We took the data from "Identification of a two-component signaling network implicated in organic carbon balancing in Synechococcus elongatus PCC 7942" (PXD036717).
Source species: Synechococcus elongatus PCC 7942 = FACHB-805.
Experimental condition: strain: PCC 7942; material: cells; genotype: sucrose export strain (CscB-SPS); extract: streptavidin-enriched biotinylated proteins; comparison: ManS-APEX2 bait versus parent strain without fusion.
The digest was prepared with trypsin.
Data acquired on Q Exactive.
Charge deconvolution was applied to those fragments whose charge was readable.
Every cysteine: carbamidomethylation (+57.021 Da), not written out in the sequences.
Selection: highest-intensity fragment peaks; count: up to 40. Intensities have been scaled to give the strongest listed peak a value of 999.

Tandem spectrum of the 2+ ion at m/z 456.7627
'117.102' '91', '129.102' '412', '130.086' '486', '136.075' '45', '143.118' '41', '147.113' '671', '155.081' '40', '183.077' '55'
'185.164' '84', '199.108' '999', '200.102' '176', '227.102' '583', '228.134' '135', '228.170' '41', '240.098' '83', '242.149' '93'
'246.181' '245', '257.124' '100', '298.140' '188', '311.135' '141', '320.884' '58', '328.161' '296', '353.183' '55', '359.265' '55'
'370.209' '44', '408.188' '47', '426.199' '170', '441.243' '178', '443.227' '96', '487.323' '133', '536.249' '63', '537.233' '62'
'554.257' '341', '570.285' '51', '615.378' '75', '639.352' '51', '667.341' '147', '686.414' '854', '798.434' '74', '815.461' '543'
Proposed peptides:
1) PEAQQLVK (prob. 0.99)
Modified residues: none | Theoretical neutral mass: 911.5076 Da | Precursor error: +3.5 ppm | Intensity explained: 87% | Bonds covered: 7 of 7 | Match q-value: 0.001 | Organism: Synechococcus sp. | Neutral mass: 911.511 Da
Labelled peaks: {"y1-H2O": 129.102, "y1-NH3": 130.086, "y1": 147.113, "a2": 199.108, "int AQ": 200.102, "b2": 227.102, "y2-H2O": 228.170, "int QL": 242.149, "y2": 246.181, "int QQ": 257.124, "b3": 298.140, "int AQQ": 328.161, "y3": 359.265, "int QQL": 370.209, "b4-H2O": 408.188, "b4": 426.199, "int AQQL": 441.243, "y4": 487.323, "b5-H2O": 536.249, "b5-NH3": 537.233, "b5": 554.257, "y5": 615.378, "b6": 667.341, "y6": 686.414, "y7-NH3": 798.434, "y7": 815.461}